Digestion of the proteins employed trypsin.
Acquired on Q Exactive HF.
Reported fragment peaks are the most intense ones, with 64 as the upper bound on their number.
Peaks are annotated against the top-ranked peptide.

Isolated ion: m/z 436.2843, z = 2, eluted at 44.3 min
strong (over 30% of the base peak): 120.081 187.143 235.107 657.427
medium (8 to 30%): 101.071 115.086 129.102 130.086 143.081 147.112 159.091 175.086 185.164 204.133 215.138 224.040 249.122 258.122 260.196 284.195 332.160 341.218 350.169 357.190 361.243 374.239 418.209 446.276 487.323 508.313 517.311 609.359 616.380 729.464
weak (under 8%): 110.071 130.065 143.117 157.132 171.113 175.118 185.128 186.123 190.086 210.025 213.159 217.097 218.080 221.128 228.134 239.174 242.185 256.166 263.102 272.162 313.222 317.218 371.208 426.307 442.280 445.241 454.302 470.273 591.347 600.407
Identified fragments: 147.112 = y1+, 204.133 = y2+, 317.218 = y3+, 374.239 = y4+, 487.323 = y5+, 600.407 = y6+, 657.427 = y7+, 215.138 = b2+, 272.162 = b3+, 129.102 = y1-H2O+, 130.086 = y1-NH3+, 186.123 = y2-H2O+, 187.143 = a2+, 228.134 = internal-GLG, 284.195 = internal-LGL, 341.218 = internal-GLLG
Candidate sequences:
- TLGLLGLGK (very strong)
Modified residues: none | Formula: C40H74N10O11 | Theoretical neutral mass: 870.5539 Da | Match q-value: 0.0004 | Neutral mass: 870.554 Da | Order not fixed by the main ion series: T1-L2